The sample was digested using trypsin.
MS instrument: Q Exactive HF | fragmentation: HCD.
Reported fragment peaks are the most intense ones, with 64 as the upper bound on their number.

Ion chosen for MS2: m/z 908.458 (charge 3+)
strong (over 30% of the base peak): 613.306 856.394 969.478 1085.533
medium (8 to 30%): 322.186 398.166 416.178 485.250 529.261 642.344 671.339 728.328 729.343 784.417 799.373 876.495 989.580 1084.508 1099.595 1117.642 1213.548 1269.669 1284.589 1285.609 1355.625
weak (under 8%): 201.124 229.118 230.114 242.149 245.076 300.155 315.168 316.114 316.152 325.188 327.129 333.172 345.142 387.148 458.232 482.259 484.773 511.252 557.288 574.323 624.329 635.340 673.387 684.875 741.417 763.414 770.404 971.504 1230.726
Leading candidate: SAGDALLQSIDLAVAAEELGADGAYFR, 0.90
Molecular formula: C119H187N31O42 | Explained intensity: 39%
Explained peaks: 242.149 is internal AVA; 300.155 is internal DAL; 316.152 is internal SID; 322.186 is y2; 485.250 is y3; 613.306 is y5; 728.328 is y6; 799.373 is y7; 856.394 is y8; 969.478 is y9